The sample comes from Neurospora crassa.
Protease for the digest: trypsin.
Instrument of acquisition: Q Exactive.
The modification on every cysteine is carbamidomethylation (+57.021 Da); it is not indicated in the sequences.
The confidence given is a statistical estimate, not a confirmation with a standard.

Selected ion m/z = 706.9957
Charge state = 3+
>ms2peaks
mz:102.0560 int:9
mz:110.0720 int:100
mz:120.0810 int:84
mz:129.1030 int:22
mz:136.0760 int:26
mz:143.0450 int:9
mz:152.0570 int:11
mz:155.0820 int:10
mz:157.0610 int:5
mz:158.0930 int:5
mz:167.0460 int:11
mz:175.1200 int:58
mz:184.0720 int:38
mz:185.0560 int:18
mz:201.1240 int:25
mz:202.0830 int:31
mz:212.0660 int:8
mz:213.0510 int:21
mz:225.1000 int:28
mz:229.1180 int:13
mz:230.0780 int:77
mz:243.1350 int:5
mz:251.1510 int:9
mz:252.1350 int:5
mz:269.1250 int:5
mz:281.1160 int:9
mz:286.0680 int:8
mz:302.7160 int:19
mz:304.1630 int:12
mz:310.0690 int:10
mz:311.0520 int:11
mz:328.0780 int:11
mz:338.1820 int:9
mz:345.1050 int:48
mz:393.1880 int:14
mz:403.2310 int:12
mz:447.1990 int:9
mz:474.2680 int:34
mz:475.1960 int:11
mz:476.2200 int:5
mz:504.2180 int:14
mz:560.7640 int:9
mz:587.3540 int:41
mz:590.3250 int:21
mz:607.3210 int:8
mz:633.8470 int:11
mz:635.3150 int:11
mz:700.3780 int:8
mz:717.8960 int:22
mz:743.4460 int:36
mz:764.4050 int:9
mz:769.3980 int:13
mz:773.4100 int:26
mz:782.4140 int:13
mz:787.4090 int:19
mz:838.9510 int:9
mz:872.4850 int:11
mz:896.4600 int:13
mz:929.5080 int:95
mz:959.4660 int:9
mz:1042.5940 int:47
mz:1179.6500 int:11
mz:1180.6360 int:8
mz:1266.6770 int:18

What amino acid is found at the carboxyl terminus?
Arginine, R.

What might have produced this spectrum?
NDDLES[+79.9663]VSHLGEGVLAVER
Confidence: confident, 99%

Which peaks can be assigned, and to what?
- 110.07: immonium H
- 929.51: y9
- 230.08: b2
- 175.12: y1
- 345.11: b3
- 1042.59: y10
- 587.35: y5
- 743.45: y7
- 474.27: y4
- 202.08: a2
- 225.10: int(SH)
- 201.12: int(DL-CO)
- 717.90: y14-H3PO4 2+
- 590.33: y11 2+
- 213.05: b2-NH3
- 1266.68: y12
- 229.12: int(DL)
- 896.46: y17-H3PO4 2+
- 782.41: y15-H3PO4 2+
- 403.23: y3
- 304.16: y2
- 1179.65: y11
- 872.49: y8
- 328.08: b3-NH3
- 633.85: y12 2+
- 838.95: y16-H3PO4 2+
- 102.06: immonium E
- 251.15: int(HL)
- 338.18: int(SHL)
- 212.07: b2-H2O
- 158.09: y1-NH3
- 243.14: int(LE)

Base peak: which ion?
The peak at m/z 110.0720 comes from immonium H, that is, the immonium ion of histidine.

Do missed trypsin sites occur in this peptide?
No missed cleavages.